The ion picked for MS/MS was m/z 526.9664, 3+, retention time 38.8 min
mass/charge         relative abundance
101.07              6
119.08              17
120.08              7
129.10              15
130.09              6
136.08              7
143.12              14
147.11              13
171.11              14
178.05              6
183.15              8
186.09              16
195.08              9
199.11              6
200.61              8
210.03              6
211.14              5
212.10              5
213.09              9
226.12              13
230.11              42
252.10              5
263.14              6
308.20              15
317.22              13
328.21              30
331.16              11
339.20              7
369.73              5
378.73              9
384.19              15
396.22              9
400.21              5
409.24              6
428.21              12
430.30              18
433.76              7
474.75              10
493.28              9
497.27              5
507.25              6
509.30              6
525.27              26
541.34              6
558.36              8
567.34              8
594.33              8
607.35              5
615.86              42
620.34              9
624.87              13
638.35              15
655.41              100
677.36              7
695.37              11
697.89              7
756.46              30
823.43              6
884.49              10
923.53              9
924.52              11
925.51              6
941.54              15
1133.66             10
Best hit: TQTPPLGQTPQLGLK - 99%
Elemental formula: C70H119N19O22; Explained intensity: 86%; Bonds covered: 12 of 14; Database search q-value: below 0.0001; Source protein: Eukaryotic translation initiation factor 4 gamma 2 (Eif4g2, Q62448); Measured neutral mass: 1577.877 Da; Residues whose order the peaks leave open: T1-Q2, G13-L14
Ions assigned: 655.41 (y6) | 615.86 (y12-H2O^2) | 230.11 (b2) | 328.21 (y6^2) | 756.46 (y7) | 525.27 (b5) | 430.30 (y4) | 186.09 (int(GQ)) | 308.20 (int(PPL)) | 129.10 (y1-H2O) | 384.19 (int(GQTP)) | 638.35 (b6) | 941.54 (y9) | 171.11 (int(LG)) | 143.12 (int(LG-CO)) | 317.22 (y3) | 147.11 (y1) | 624.87 (y12^2) | 226.12 (int(PQ)) | 428.21 (b4) | 695.37 (b7) | 331.16 (b3) | 924.52 (y9-NH3) | 1133.66 (y11-H2O) | 396.22 (int(PLGQ)) | 493.28 (int(PPLGQ)) | 378.73 (y7^2) | 923.53 (y9-H2O) | 620.34 (b6-H2O) | 213.09 (b2-NH3) | 567.34 (y11-H2O^2) | 183.15 (int(PL-CO)) | 558.36 (y5) | 594.33 (int(PPLGQT)) | 433.76 (y8-H2O^2) | 339.20 (int(PQL)) | 677.36 (b7-H2O) | 130.09 (y1-NH3) | 199.11 (int(TP)) | 409.24 (int(TPPL)) | 101.07 (Imm-Q) | 509.30 (int(PQLGL)) | 823.43 (b8) | 541.34 (y5-NH3) | 507.25 (b5-H2O) | 212.10 (b2-H2O) | 211.14 (int(PL)) | 497.27 (a5) | 369.73 (y7-H2O^2)

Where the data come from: The sample comes from Mus musculus. Experimental condition: material: keratinocytes; genotype: Cre-inducible TurboID-MAP3K1 transgenic. Digestion: trypsin. Which instrument and fragmentation? Orbitrap Eclipse and HCD.